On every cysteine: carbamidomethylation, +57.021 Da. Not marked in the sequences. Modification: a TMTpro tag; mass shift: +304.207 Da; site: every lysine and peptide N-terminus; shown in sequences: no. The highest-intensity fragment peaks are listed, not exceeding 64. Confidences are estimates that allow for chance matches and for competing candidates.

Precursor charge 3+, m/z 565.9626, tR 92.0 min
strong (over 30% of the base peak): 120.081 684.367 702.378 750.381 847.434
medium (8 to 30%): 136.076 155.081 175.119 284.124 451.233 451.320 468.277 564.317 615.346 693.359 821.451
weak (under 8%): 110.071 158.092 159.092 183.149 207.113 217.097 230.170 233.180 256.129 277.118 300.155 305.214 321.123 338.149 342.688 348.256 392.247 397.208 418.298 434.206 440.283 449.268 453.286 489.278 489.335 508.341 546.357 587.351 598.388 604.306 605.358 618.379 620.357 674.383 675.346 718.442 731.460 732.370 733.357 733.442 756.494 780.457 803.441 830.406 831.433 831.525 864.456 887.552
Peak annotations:
m/z 175.119: y(1) +R
m/z 338.149: y(2) +M(+31.99)
m/z 451.233: y(3) +L
m/z 564.317: y(4) +L
m/z 693.359: y(5) +E
m/z 750.381: y(6) +G
m/z 847.434: y(7) +P
m/z 468.277: b(1) +Y
m/z 615.346: b(2) +F
m/z 702.378: b(3) +S
m/z 158.092: y(1)-NH3
m/z 321.123: y(2)-NH3
m/z 434.206: y(3)-NH3
m/z 675.346: y(5)-H2O
m/z 732.370: y(6)-H2O
m/z 733.357: y(6)-NH3
m/z 830.406: y(7)-NH3
m/z 684.367: b(3)-H2O
m/z 831.433: b(4)-H2O
m/z 440.283: a(1)
m/z 587.351: a(2)
m/z 674.383: a(3)
m/z 155.081: internal-PG
m/z 284.124: internal-PGE
m/z 300.155: internal-GEL
m/z 397.208: internal-PGEL
m/z 120.081: imm F
m/z 136.076: imm Y
m/z 305.214: whole tag
Sequence: YFSFPGELLM(+31.99)R
Match probability: 90%
PTMs: dioxidation on M10
Molecular formula: C73[13C]7H119N15[15N]2O21S
Monoisotopic mass: 1694.8663 Da
Mass error: -0.2 ppm
Intensity explained: 82%
Cleavages seen: 10 of 10
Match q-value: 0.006
Order taken from the database: none

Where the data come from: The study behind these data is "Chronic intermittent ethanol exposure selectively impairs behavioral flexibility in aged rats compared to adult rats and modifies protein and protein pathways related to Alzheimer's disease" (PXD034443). Source organism: Rattus norvegicus. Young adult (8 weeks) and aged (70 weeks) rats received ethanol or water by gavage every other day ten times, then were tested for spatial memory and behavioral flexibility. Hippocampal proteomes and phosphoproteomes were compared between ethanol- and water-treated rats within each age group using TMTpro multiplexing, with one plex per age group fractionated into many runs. The sample: material: hippocampus; time: aged (70 weeks old at start); tmt mix: ethanol gavage and water gavage rats; fraction: 5. The peptides come from proteins digested with trypsin. Instrument = Q Exactive HF.